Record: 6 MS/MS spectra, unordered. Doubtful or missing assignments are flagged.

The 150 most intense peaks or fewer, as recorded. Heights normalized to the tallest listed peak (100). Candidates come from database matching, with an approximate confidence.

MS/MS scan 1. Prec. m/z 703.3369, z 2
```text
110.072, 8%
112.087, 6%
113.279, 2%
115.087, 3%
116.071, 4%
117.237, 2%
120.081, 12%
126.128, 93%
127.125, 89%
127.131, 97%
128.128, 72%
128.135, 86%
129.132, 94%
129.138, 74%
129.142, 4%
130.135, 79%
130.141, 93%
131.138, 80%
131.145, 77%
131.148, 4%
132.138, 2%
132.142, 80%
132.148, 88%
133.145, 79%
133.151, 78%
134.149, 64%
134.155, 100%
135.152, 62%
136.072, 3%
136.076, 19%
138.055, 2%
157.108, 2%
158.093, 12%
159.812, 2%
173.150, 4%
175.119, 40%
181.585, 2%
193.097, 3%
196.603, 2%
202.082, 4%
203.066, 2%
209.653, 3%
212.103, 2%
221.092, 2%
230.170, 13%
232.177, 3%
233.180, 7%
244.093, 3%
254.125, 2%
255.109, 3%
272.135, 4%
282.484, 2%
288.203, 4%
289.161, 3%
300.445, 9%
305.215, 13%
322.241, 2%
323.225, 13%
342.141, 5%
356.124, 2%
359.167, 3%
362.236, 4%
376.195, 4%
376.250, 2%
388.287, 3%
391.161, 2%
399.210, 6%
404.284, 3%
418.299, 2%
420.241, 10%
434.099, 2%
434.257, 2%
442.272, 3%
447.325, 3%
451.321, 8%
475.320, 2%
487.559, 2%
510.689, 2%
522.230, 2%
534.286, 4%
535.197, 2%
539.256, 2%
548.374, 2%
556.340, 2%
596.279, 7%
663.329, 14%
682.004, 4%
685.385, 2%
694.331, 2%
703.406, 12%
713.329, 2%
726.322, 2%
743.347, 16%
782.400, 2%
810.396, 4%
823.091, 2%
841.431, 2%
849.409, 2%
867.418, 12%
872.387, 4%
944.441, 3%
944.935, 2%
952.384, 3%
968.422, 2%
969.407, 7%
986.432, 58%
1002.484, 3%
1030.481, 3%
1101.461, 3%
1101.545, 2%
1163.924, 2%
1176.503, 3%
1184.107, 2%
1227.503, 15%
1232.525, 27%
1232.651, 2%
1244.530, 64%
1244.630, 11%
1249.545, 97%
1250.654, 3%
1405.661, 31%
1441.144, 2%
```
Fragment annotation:
175.119,y1
289.161,y2
376.195,y3
539.256,y4
596.279,y5
743.347,y6
872.387,y7
986.432,y8
420.241,b1
534.286,b2
663.329,b3
810.396,b4
867.418,b5
1030.481,b6
157.108,y1-H2O
158.093,y1-NH3
272.135,y2-NH3
359.167,y3-NH3
522.230,y4-NH3
726.322,y6-NH3
968.422,y8-H2O
969.407,y8-NH3
849.409,b5-H2O
782.400,a4
1002.484,a6
694.331,precursor-H2O++
1405.661,precursor
391.161,int(NEF)
112.087,R-NH3 immonium
120.081,F immonium
136.076,Y immonium
305.215,intact tag
126.128,reporter
127.125,reporter
127.131,reporter
128.128,reporter
128.135,reporter
129.132,reporter
129.138,reporter
129.142,reporter
130.135,reporter
130.141,reporter
131.138,reporter
131.145,reporter
131.148,reporter
132.138,reporter
132.142,reporter
132.148,reporter
133.145,reporter
133.151,reporter
134.149,reporter
134.155,reporter
135.152,reporter
Proposed peptide: (tmtpro)-DNEFGYSNR
Confidence: 99%
Close rivals: n/a
Modified residues: a TMTpro tag on the N-terminus | Precursor error: -0.1 ppm | Cleavages seen: 8 of 8 | From protein: Glyceraldehyde-3-phosphate dehydrogenase (GAPDH, P04406) | Position in protein: 315-323 | Measured neutral mass: 1404.659 Da | Cleavage: one end was not made by the enzyme

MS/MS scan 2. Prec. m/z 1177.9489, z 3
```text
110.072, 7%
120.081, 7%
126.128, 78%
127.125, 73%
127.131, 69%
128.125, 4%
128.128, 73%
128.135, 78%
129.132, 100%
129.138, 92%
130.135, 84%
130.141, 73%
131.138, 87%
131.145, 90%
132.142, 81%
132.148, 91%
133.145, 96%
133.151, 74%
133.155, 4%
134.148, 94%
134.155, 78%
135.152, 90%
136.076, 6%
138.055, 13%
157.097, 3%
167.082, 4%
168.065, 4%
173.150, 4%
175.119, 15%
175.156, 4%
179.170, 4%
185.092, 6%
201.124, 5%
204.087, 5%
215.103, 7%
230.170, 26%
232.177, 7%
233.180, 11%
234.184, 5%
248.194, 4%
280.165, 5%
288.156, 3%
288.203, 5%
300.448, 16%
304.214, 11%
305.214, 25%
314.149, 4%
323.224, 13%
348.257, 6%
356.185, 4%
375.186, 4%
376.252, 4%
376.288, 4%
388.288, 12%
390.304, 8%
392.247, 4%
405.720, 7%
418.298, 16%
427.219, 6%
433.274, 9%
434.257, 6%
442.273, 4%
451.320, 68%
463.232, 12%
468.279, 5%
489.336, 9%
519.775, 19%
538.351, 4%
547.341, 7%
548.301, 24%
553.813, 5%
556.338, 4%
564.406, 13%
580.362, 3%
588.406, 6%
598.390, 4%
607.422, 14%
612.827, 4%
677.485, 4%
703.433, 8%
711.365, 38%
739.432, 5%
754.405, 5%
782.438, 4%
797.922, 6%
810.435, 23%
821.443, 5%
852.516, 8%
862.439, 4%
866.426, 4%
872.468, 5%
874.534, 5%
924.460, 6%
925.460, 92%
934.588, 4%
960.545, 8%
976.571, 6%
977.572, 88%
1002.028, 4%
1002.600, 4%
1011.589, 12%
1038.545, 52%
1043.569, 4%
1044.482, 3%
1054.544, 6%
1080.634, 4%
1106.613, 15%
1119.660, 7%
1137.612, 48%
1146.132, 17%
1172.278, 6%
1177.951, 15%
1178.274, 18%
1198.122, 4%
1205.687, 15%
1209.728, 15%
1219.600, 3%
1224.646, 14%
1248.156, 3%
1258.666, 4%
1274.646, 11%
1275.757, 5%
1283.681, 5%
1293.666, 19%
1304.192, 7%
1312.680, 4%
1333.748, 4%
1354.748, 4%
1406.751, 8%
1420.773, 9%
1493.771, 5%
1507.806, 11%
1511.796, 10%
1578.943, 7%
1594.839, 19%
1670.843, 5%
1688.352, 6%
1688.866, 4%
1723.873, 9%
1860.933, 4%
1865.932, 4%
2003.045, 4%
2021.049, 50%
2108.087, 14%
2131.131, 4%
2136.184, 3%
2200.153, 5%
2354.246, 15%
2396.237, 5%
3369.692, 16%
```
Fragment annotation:
451.320,y1
607.422,y2
304.214,y2++
977.572,y6
1106.613,y7
553.813,y7++
1205.687,y8
1333.748,y9
1420.773,y10
1507.806,y11
754.405,y11++
1594.839,y12
797.922,y12++
1723.873,y13
862.439,y13++
2021.049,y16
2108.087,y17
1054.544,y17++
1198.122,y20++
1304.192,y22++
433.274,b1
548.301,b2
711.365,b3
810.435,b4
925.460,b5
1038.545,b6
1137.612,b7
1224.646,b8
1511.796,b11
960.545,y6-NH3
2003.045,y16-H2O
1002.028,y16-H2O++
1293.666,b9-H2O
1406.751,b10-H2O
1493.771,b11-H2O
782.438,a4
1172.278,precursor-NH3+++
1177.951,precursor+++
157.097,int(SP-CO)
167.082,int(SP-H2O)
185.092,int(SP)
201.124,int(SL)
215.103,int(VD)
288.156,int(SSL)
375.186,int(SSLS)
427.219,int(PSLE)
136.076,Y immonium
305.214,intact tag
126.128,reporter
127.125,reporter
127.131,reporter
128.125,reporter
128.128,reporter
128.135,reporter
129.132,reporter
129.138,reporter
130.135,reporter
130.141,reporter
131.138,reporter
131.145,reporter
132.142,reporter
132.148,reporter
133.145,reporter
133.151,reporter
133.155,reporter
134.148,reporter
134.155,reporter
135.152,reporter
Proposed peptide: (tmtpro)-QN(deam)YVDLVSSLSPSLESSSQVEPGTDRK(tmtpro)
Confidence: 55%
Close rivals: (tmtpro)-Q(deam)NYVDLVSSLSPSLESSSQVEPGTDRK(tmtpro) 45%
From protein: Enoyl-CoA delta isomerase 2 (ECI2, O75521) | Position in protein: 109-135 | Measured neutral mass: 3530.825 Da

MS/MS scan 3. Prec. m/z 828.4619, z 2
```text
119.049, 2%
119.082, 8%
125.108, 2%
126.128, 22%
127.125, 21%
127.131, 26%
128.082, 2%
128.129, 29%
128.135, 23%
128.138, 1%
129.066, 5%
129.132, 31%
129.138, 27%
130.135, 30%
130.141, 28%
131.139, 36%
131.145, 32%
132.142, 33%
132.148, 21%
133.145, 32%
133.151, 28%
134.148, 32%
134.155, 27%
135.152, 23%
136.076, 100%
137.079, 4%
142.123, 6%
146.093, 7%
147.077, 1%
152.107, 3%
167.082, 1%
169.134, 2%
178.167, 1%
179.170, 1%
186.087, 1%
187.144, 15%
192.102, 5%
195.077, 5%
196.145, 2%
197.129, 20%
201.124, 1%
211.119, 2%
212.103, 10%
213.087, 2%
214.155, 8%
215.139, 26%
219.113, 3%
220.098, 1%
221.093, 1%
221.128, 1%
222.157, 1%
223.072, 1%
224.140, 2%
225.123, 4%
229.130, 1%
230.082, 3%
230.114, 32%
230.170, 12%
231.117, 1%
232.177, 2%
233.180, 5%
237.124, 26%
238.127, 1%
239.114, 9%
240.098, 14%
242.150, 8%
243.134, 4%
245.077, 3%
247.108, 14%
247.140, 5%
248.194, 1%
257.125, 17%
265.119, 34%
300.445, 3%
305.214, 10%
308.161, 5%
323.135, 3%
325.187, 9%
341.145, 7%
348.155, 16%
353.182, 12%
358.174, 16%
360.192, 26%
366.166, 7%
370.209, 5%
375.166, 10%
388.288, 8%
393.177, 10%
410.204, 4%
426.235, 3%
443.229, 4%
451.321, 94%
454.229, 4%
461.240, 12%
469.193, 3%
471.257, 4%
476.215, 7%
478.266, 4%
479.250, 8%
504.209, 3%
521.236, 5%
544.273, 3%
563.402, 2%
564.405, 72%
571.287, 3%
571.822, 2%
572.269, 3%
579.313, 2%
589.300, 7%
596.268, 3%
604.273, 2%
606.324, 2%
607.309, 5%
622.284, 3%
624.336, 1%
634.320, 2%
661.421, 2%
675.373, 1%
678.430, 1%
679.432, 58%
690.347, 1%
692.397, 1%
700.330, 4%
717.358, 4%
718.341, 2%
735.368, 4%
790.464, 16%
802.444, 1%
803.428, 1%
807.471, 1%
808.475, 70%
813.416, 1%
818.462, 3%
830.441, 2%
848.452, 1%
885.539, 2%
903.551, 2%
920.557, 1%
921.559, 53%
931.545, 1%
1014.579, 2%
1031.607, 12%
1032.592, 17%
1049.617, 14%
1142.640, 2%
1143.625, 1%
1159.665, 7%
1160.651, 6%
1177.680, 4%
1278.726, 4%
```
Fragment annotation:
451.321,y1
564.405,y2
679.432,y3
808.475,y4
921.559,y5
1049.617,y6
1177.680,y7
1278.726,y8
215.139,b2
479.250,b4
607.309,b5
735.368,b6
848.452,b7
661.421,y3-H2O
790.464,y4-H2O
903.551,y5-H2O
1031.607,y6-H2O
1032.592,y6-NH3
1159.665,y7-H2O
1160.651,y7-NH3
197.129,b2-H2O
360.192,b3-H2O
461.240,b4-H2O
589.300,b5-H2O
717.358,b6-H2O
718.341,b6-NH3
830.441,b7-H2O
187.144,a2
579.313,a5
212.103,int(TQ-H2O)
214.155,int(QL-CO)
225.123,int(LE-H2O)
229.130,int(QQ-CO)
230.114,int(TQ)
237.124,int(TY-CO)
242.150,int(QL)
243.134,int(LE)
245.077,int(ED)
247.108,int(TY-H2O)
257.125,int(QQ)
265.119,int(TY)
348.155,int(TYT-H2O)
358.174,int(TQQ)
366.166,int(TYT)
370.209,int(QQL)
375.166,int(YTQ-H2O)
393.177,int(YTQ)
471.257,int(TQQL)
521.236,int(YTQQ)
136.076,Y immonium
305.214,intact tag
126.128,reporter
127.125,reporter
127.131,reporter
128.129,reporter
128.135,reporter
128.138,reporter
129.132,reporter
129.138,reporter
130.135,reporter
130.141,reporter
131.139,reporter
131.145,reporter
132.142,reporter
132.148,reporter
133.145,reporter
133.151,reporter
134.148,reporter
134.155,reporter
135.152,reporter
137.079,Y immonium 13C
231.117,int(TQ) 13C
238.127,int(TY-CO) 13C
Proposed peptide: LTYTQQLEDLK(tmtpro)
Confidence: 99%
Close rivals: n/a
Modified residues: a TMTpro tag on K11 | Precursor error: -0.6 ppm | Cleavages seen: 9 of 10 | From protein: Myosin-7 (MYH7, P12883) | Position in protein: 1306-1316 | Measured neutral mass: 1654.909 Da

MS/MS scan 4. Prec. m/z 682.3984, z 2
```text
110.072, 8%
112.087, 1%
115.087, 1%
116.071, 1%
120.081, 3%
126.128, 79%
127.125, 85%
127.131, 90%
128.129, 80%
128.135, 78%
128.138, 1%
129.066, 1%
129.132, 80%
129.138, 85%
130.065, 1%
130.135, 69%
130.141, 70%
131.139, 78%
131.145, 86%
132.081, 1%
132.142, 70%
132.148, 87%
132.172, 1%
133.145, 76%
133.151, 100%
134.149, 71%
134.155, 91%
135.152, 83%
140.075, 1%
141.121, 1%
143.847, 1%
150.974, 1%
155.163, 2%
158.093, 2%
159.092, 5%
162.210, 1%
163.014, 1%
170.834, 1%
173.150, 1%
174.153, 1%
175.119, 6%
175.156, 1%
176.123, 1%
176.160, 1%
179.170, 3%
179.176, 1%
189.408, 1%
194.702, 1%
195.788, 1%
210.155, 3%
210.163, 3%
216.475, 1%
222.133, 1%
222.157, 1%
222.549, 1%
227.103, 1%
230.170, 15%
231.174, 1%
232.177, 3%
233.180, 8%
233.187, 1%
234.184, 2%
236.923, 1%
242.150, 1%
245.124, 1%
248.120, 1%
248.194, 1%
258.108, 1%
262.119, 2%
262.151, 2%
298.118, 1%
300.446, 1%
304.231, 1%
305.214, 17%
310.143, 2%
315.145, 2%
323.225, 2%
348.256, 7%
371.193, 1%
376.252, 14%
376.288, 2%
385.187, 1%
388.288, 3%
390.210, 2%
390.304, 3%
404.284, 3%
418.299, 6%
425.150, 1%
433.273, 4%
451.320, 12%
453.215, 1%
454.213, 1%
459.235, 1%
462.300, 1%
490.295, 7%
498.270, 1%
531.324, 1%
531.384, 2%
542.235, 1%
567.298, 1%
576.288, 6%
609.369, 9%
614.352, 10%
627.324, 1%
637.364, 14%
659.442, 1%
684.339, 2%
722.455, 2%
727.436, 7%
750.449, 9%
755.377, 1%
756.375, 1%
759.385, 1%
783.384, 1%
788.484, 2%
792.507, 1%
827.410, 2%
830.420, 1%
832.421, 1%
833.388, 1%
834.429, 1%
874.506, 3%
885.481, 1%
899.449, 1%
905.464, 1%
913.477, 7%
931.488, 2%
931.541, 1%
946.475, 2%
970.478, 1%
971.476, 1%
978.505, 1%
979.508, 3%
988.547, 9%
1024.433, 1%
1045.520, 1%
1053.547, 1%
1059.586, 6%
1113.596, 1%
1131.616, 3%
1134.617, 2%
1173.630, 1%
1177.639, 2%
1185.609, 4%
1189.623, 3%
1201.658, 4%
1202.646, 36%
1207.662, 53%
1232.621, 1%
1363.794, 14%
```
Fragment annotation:
451.320,y1
614.352,y2
727.436,y3
874.506,y4
988.547,y6
376.252,b1
433.273,b2
490.295,b3
637.364,b4
750.449,b5
913.477,b6
348.256,a1
462.300,a3
609.369,a4
722.455,a5
885.481,a6
1363.794,precursor
262.119,int(GGF)
120.081,F immonium
305.214,intact tag
126.128,reporter
127.125,reporter
127.131,reporter
128.129,reporter
128.135,reporter
128.138,reporter
129.132,reporter
129.138,reporter
130.135,reporter
130.141,reporter
131.139,reporter
131.145,reporter
132.142,reporter
132.148,reporter
133.145,reporter
133.151,reporter
134.149,reporter
134.155,reporter
135.152,reporter
Proposed peptide: (tmtpro)-AGGFLM(diox)K(tmtpro)
Confidence: 90%
Close rivals: n/a
Modified residues: a TMTpro tag on the N-terminus, dioxidation on M6 and a TMTpro tag on K7 | Precursor error: -0.3 ppm | Cleavages seen: 6 of 6 | From protein: Phosphoglycerate kinase 1 (PGK1, P00558) | Position in protein: 185-191 | Measured neutral mass: 1362.782 Da

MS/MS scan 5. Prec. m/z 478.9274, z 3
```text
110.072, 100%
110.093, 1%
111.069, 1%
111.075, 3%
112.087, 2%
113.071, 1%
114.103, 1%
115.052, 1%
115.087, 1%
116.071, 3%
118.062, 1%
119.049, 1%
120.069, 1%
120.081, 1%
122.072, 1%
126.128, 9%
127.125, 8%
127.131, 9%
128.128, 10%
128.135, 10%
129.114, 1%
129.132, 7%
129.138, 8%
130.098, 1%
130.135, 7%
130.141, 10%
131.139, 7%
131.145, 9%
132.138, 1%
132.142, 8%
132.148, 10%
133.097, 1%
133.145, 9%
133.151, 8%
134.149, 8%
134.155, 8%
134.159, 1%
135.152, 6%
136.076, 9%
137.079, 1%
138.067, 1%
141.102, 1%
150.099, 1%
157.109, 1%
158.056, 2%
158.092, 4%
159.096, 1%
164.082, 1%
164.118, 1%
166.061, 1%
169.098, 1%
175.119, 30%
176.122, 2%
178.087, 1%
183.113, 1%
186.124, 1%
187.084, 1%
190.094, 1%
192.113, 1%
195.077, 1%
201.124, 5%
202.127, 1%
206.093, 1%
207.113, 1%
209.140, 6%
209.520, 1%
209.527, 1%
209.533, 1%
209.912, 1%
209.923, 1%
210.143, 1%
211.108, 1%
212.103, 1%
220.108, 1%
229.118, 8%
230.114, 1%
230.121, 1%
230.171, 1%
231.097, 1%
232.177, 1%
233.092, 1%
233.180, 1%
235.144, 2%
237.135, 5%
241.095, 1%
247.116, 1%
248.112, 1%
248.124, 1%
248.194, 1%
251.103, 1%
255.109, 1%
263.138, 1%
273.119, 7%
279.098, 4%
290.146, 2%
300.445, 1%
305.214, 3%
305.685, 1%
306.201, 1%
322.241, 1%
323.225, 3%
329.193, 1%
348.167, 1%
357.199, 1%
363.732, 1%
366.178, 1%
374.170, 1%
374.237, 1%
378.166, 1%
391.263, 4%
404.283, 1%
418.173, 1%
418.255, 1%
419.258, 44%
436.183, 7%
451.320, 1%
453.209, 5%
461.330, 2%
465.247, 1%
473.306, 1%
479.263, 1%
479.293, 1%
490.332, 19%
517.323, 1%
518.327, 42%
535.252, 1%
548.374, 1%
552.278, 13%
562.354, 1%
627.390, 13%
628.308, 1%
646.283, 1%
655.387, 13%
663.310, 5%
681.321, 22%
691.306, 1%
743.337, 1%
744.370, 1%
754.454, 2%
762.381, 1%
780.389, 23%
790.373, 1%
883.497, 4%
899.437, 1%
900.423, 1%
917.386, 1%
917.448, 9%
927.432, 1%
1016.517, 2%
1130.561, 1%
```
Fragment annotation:
175.119,y1
290.146,y2
453.209,y3
552.278,y4
681.321,y5
780.389,y6
917.448,y7
1016.517,y8
419.258,b1
518.327,b2
655.387,b3
754.454,b4
883.497,b5
157.109,y1-H2O
158.092,y1-NH3
273.119,y2-NH3
436.183,y3-NH3
535.252,y4-NH3
663.310,y5-H2O
762.381,y6-H2O
899.437,y7-H2O
900.423,y7-NH3
391.263,a1
490.332,a2
627.390,a3
201.124,int(VE-CO)
209.140,int(VH-CO)
211.108,int(VE-H2O)
229.118,int(VE)
235.144,int(VY-CO)
237.135,int(VH)
251.103,int(YD-CO)
263.138,int(VY)
279.098,int(YD)
348.167,int(HVE-H2O)
366.178,int(HVE)
378.166,int(VYD)
465.247,int(VHVE)
110.072,H immonium
112.087,R-NH3 immonium
129.114,R immonium
136.076,Y immonium
305.214,intact tag
126.128,reporter
127.125,reporter
127.131,reporter
128.128,reporter
128.135,reporter
129.132,reporter
129.138,reporter
130.135,reporter
130.141,reporter
131.139,reporter
131.145,reporter
132.138,reporter
132.142,reporter
132.148,reporter
133.145,reporter
133.151,reporter
134.149,reporter
134.155,reporter
134.159,reporter
135.152,reporter
111.075,H immonium 13C
137.079,Y immonium 13C
159.096,y1-NH3 13C
176.122,y1 13C
202.127,int(VE-CO) 13C
230.121,int(VE) 13C
Proposed peptide: (tmtpro)-NVHVEVYDR
Confidence: 99%
Close rivals: n/a
Modified residues: a TMTpro tag on the N-terminus | Precursor error: +1.1 ppm | Cleavages seen: 8 of 8 | From protein: Titin (TTN, Q8WZ42) | Position in protein: 16416-16424 | Measured neutral mass: 1433.760 Da

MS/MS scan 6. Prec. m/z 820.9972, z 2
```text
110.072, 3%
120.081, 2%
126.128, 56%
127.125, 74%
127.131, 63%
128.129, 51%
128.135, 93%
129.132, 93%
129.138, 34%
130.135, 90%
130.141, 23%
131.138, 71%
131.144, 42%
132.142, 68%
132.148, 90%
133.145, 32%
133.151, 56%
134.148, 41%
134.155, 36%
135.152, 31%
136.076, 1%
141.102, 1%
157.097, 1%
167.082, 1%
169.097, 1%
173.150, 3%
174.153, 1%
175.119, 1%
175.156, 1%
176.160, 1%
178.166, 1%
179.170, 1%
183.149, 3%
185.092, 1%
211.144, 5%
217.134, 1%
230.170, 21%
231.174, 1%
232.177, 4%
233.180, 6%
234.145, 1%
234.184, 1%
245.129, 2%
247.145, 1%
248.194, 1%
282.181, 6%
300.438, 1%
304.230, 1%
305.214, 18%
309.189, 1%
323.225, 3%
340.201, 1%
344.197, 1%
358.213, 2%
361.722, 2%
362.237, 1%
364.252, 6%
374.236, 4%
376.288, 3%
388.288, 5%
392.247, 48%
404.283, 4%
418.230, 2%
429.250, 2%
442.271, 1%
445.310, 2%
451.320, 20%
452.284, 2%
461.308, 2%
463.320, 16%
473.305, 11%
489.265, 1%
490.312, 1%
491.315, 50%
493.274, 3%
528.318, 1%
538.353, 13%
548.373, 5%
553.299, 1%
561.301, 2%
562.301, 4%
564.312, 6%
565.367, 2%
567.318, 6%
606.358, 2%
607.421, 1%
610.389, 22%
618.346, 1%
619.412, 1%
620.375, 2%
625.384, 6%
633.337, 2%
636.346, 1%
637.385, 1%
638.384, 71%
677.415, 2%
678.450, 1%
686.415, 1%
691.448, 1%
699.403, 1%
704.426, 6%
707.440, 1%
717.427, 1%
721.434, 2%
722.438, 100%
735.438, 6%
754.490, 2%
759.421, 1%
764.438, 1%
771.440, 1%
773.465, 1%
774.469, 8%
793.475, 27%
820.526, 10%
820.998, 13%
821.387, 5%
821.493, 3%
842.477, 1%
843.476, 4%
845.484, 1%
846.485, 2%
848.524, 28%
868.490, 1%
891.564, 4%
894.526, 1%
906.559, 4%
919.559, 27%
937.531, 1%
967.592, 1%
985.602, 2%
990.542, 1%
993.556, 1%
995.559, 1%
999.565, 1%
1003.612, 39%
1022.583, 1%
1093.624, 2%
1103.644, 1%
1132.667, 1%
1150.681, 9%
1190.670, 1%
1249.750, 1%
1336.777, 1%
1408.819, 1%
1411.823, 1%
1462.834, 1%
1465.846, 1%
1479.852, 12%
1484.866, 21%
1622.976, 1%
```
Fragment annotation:
451.320,y1
538.353,y2
625.384,y3
722.438,y4
793.475,y5
906.559,y6
1003.612,y7
1150.681,y8
1249.750,y9
392.247,b1
491.315,b2
638.384,b3
735.438,b4
848.524,b5
919.559,b6
1103.644,b8
1190.670,b9
704.426,y4-H2O
985.602,y7-H2O
1132.667,y8-H2O
473.305,b2-H2O
620.375,b3-H2O
717.427,b4-H2O
364.252,a1
463.320,a2
610.389,a3
707.440,a4
820.526,a5
891.564,a6
820.998,precursor++
141.102,int(AP-CO)
157.097,int(PS-CO)
167.082,int(PS-H2O)
169.097,int(AP)
183.149,int(PL-CO)
185.092,int(PS)
211.144,int(PL)
217.134,int(FP-CO)
245.129,int(FP)
247.145,int(VF)
282.181,int(PLA)
344.197,int(VFP)
358.213,int(FPL)
429.250,int(FPLA)
553.299,int(PLAPSS)
120.081,F immonium
305.214,intact tag
126.128,reporter
127.125,reporter
127.131,reporter
128.129,reporter
128.135,reporter
129.132,reporter
129.138,reporter
130.135,reporter
130.141,reporter
131.138,reporter
131.144,reporter
132.142,reporter
132.148,reporter
133.145,reporter
133.151,reporter
134.148,reporter
134.155,reporter
135.152,reporter
821.493,precursor++ 13C
Proposed peptide: (tmtpro)-SVFPLAPSSK(tmtpro)
Confidence: 99%
Close rivals: n/a
Modified residues: a TMTpro tag on the N-terminus and a TMTpro tag on K10 | Precursor error: +0.2 ppm | Cleavages seen: 9 of 9 | Measured neutral mass: 1639.980 Da | Cleavage: one end was not made by the enzyme

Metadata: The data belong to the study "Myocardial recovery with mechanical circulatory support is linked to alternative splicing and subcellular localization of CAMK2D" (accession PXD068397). The sample was prepared from Homo sapiens. For digestion, trypsin was used. Tandem mass spectra were obtained on Q Exactive HF-X. Note that fragments of known charge are reported as if singly charged.